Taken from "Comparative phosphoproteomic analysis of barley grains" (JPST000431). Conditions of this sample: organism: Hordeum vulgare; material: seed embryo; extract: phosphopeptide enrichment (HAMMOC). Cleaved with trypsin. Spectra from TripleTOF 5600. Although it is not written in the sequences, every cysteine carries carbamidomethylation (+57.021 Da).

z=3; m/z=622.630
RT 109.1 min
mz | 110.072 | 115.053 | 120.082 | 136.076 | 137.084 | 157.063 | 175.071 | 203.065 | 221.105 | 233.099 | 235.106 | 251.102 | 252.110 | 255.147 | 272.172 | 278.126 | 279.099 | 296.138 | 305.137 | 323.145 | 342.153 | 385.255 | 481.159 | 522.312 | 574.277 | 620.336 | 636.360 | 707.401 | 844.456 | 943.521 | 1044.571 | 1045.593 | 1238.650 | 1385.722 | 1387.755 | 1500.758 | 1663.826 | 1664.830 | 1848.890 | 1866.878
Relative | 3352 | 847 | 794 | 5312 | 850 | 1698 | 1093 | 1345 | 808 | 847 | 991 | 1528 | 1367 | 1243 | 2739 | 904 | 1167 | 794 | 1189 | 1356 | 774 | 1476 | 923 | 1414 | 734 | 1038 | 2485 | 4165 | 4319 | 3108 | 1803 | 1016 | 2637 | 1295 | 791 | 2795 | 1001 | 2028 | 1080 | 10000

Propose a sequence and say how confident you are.
  SDYDFGHTVHANHLPR (99%)

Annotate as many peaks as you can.
imm(H) 110.072, imm(F) 120.082, imm(Y) 136.076, a2 175.071, b2 203.065, internal DY-CO 251.102, internal NH 252.110, y2-NH3 255.147, y2 272.172, internal GHT-H2O 278.126, internal DY 279.099, internal GHT 296.138, internal HAN 323.145, y3 385.255, b4 481.159, y4 522.312, y5 636.360, y6 707.401, y7 844.456, y8 943.521, y9 1044.571, y11 1238.650, y12 1385.722, y13 1500.758, y14 1663.826

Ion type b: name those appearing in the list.
b2 and b4.

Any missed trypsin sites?
None present.

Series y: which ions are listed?
y2, y3, y4, y5, y6, y7, y8, y9, y11, y12, y13 and y14.

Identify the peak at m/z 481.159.
m/z 481.159 = b4; the first 4 residues (SDYD), charge 1+.